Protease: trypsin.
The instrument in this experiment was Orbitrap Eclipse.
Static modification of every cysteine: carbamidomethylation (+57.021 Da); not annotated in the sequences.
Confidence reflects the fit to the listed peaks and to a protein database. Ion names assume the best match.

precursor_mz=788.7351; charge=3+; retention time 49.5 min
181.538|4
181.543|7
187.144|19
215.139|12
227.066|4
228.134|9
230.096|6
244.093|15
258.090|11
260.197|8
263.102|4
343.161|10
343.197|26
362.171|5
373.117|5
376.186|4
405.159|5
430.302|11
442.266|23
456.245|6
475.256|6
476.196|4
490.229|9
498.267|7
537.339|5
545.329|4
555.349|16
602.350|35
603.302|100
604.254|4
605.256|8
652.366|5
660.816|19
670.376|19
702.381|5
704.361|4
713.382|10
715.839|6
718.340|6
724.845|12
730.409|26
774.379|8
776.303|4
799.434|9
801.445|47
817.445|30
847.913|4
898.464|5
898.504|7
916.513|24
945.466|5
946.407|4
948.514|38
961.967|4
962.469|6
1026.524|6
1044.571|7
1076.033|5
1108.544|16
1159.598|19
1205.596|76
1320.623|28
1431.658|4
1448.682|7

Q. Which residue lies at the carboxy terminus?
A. The residue is lysine (K).

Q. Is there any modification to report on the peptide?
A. No.

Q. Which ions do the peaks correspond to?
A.
y3^2	187.144
b2	215.139
internal-QV	228.134
internal-PC-CO	230.096
internal-QD	244.093
internal-PC	258.090
y2	260.197
internal-DF	263.102
internal-VQD	343.161
b3	343.197
internal-DFV	362.171
internal-DPC	373.117
internal-LDF	376.186
internal-PCF	405.159
y4	430.302
b4	442.266
internal-QVLD	456.245
internal-VLDF	475.256
internal-PCFA	476.196
internal-DFVQ	490.229
b5-H2O	537.339
y5	545.329
b5	555.349
y6	602.350
y11^2	603.302
internal-PCFAQ	604.254
b6-H2O	652.366
y12^2	660.816
b6	670.376
y7-NH3	713.382
y13-H2O^2	715.839
y13^2	724.845
y7	730.409
y14^2	774.379
b7-H2O	799.434
y8	801.445
b7	817.445
y15^2	847.913
b8-H2O	898.504
b8	916.513
y9	948.514
y17^2	961.967
y17^2 isotope	962.469
b9	1044.571
y10	1108.544
b10	1159.598
y11	1205.596
y12	1320.623
y13-NH3	1431.658
y13	1448.682

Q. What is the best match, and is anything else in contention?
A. {"TLQVLDFVQDPCFAQGDGLIK": "confident"}

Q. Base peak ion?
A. Peak at m/z 603.302, assigned y11^2: the last 11 residues (PCFAQGDGLIK), charge 2+.

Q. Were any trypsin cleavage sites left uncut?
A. Zero.

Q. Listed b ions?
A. b2, b3, b4, b5, b6, b7, b8, b9 and b10.

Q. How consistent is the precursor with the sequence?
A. The calculated value is m/z 788.7350, and the resulting error is +0.1 ppm.